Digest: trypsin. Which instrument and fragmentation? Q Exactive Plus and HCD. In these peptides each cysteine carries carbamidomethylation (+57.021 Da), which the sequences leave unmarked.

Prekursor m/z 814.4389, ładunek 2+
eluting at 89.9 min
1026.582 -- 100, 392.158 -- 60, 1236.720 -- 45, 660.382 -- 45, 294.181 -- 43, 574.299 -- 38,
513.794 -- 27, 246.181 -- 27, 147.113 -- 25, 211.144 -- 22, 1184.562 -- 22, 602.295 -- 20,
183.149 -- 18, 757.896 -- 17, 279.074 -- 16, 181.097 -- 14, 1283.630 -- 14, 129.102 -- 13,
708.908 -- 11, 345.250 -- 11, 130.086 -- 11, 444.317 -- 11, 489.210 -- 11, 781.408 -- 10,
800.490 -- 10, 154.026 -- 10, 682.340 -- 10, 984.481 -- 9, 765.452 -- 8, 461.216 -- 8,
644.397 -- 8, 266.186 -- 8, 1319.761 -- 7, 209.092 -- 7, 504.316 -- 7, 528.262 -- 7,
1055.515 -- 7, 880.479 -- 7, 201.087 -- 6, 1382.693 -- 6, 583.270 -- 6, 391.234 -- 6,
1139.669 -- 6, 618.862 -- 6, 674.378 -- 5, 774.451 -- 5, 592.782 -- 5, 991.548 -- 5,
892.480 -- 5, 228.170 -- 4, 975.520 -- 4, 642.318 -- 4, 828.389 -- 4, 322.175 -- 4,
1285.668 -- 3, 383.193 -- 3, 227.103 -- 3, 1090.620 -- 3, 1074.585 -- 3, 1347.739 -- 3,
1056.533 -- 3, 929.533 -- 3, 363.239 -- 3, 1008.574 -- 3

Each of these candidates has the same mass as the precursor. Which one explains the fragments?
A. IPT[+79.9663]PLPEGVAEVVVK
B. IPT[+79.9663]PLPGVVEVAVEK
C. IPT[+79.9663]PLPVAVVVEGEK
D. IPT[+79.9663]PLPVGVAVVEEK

Answer: A
Matched b and y ions by option: 23 for A, 13 for B, 12 for C and 13 for D.

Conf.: near certain
Fragment assignments: {"129.102": "y1-H2O", "130.086": "y1-NH3", "147.113": "y1", "183.149": "a2", "201.087": "int AE", "209.092": "int PE-H2O", "211.144": "b2", "227.103": "int PE", "228.170": "y2-H2O", "246.181": "y2", "279.074": "int PT[+79.9663]", "294.181": "b3-H3PO4", "345.250": "y3", "383.193": "int PEGV", "391.234": "b4-H3PO4", "392.158": "b3", "444.317": "y4", "461.216": "a4", "489.210": "b4", "504.316": "b5-H3PO4", "513.794": "y10²⁺", "574.299": "a5", "583.270": "int PEGVAE", "602.295": "b5", "618.862": "y12²⁺", "644.397": "y6", "660.382": "y13-H3PO4²⁺", "708.908": "y14-H3PO4²⁺", "757.896": "y14²⁺", "765.452": "parent-H3PO4²⁺", "800.490": "y8", "828.389": "b7", "929.533": "y9", "984.481": "b9", "1008.574": "y10-H2O", "1026.582": "y10", "1055.515": "b10", "1139.669": "y11", "1184.562": "b11", "1236.720": "y12", "1283.630": "b12", "1319.761": "y13-H3PO4", "1382.693": "b13"}